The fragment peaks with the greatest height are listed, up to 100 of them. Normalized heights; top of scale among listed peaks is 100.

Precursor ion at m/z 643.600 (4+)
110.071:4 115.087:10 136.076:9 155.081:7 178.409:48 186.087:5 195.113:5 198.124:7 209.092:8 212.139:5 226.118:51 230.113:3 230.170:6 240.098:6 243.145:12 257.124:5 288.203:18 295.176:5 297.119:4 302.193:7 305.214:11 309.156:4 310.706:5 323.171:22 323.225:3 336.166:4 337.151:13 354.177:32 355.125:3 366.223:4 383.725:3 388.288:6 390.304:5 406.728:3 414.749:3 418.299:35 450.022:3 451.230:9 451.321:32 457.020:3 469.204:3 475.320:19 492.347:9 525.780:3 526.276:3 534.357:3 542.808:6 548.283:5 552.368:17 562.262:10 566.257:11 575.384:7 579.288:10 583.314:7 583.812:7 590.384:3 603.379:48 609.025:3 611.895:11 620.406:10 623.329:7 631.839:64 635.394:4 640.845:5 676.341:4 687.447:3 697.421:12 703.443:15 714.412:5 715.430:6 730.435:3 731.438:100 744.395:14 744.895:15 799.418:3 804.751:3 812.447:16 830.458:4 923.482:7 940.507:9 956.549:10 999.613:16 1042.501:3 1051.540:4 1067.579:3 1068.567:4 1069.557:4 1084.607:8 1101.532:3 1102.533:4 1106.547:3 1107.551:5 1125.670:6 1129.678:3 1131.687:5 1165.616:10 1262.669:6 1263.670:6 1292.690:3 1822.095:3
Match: no confident match

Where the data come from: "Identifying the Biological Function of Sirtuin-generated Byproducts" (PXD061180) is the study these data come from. The analysed material came from Homo sapiens. Experimental condition: strain: HCT116; material: cell lysate; extract: soluble fraction after 48-58 °C heat gradient; multiplexed treatments: water control, O-acetyl-ADP-ribose, ADP-ribose, nicotinamide, NAD, AMP (1 mM each). enzyme=trypsin. Instrument = Orbitrap Fusion Lumos; fragmentation = HCD.